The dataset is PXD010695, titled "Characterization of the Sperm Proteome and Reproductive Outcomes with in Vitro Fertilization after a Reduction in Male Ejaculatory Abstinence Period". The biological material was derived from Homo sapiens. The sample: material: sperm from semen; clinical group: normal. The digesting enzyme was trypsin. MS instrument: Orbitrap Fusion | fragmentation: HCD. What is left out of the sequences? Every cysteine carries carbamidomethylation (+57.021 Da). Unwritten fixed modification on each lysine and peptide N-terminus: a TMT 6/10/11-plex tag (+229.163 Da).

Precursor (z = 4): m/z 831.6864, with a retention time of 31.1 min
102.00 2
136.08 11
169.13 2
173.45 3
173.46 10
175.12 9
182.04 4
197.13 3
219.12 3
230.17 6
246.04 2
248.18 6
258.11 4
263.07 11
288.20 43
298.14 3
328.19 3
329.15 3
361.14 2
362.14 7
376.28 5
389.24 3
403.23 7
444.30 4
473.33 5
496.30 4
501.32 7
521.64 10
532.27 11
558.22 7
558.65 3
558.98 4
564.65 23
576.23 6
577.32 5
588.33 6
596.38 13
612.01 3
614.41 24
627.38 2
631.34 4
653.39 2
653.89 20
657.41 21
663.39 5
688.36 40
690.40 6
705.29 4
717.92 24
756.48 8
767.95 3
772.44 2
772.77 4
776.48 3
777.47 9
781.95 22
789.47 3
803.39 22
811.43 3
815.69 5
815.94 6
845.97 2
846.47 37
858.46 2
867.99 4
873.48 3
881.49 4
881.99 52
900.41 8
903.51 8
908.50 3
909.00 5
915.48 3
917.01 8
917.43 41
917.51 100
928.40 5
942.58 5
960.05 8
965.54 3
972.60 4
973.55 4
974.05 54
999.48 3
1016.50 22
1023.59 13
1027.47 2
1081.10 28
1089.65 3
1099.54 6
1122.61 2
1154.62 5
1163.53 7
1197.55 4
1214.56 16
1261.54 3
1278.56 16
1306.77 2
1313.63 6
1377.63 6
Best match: TLGLYGKDQQEAALVDM[Oxidation]VNDGVEDLR [99%]
PTMs: oxidation on M17 | Elemental formula: C137[13C]8H237N35[15N]2O49S | Calculated monoisotopic mass: 3322.7121 Da | Bonds covered: 23 of 25 | Observed mass: 3322.716 Da
Interpreted peaks: 136.08 = Y immonium | 175.12 = y1+ | 230.17 = whole tag | 258.11 = int QE | 263.07 = int DM[Oxidation] | 288.20 = y2+ | 328.19 = int LVD | 329.15 = int QEA | 362.14 = int VDM[Oxidation] | 403.23 = y3+ | 444.30 = b2+ | 473.33 = a3+ | 501.32 = b3+ | 532.27 = y4+ | 596.38 = b7++ | 614.41 = b4+ | 631.34 = y5+ | 653.89 = b8++ | 688.36 = y6+ | 717.92 = b9++ | 777.47 = b5+ | 781.95 = b10++ | 803.39 = y7+ | 815.69 = parent-CH4SO++++ | 815.94 = parent-CH4SO++++ M+1 | 846.47 = b11++ | 873.48 = b12-NH3++ | 881.99 = b12++ | 900.41 = y8-NH3+ | 908.50 = b13-H2O++ | 909.00 = b13-NH3++ | 917.43 = y8+ | 917.51 = b13++ | 965.54 = b14-NH3++ | 974.05 = b14++ | 999.48 = y9-NH3+ | 1016.50 = y9+ | 1023.59 = b15++ | 1081.10 = b16++ | 1099.54 = y10-CH4SO+ | 1154.62 = b17++ | 1163.53 = y10+ | 1214.56 = y11-CH4SO+ | 1261.54 = y11-NH3+ | 1278.56 = y11+ | 1306.77 = b8+ | 1313.63 = y12-CH4SO+ | 1377.63 = y12+